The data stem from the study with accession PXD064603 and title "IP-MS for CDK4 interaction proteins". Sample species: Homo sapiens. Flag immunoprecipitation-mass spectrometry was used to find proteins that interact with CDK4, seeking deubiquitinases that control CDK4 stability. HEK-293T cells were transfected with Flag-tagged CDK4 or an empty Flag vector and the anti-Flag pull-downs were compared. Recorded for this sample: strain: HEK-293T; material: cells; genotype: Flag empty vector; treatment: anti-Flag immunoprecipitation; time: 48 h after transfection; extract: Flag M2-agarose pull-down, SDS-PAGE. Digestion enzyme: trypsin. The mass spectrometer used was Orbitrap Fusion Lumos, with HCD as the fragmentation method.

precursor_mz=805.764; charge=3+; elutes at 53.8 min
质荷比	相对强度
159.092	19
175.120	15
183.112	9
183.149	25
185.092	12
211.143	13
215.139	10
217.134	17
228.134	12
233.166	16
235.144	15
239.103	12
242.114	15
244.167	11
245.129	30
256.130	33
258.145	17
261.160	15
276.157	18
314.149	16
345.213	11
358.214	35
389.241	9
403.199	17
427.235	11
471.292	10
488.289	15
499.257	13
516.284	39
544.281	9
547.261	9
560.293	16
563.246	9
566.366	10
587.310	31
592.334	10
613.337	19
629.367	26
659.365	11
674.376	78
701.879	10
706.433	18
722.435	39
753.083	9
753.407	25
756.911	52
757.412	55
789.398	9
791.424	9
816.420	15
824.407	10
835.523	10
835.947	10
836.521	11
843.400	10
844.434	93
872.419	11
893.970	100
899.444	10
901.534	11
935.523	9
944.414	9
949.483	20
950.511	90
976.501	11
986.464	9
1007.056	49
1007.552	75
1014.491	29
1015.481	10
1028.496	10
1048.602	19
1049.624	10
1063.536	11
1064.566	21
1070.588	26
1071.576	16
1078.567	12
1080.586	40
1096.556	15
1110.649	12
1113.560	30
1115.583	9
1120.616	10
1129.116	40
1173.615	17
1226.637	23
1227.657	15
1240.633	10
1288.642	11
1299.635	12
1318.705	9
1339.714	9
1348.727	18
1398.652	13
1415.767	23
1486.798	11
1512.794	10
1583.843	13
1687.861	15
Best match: (cam)-TPFLLVGTQIDLRDDPSTIEK (0.70)
Observed mass: 2414.270 Da
Peak identities: 276.157: y_2, 389.241: y_3, 674.376: y_6, 789.398: y_7, 1173.615: y_10, 587.310: y_10++, 1288.642: y_11, 1687.861: y_15, 844.434: y_15++, 893.970: y_16++, 950.511: y_17++, 1007.056: y_18++, 1080.586: y_19++, 1129.116: y_20++, 256.130: b_2, 403.199: b_3, 516.284: b_4, 629.367: b_5, 258.145: y_2-H2O, 560.293: y_5-NH3, 1071.576: y_19-H2O++, 228.134: a_2, 488.289: a_4, 358.214: internal PFL, 1007.552: y_18++ M+1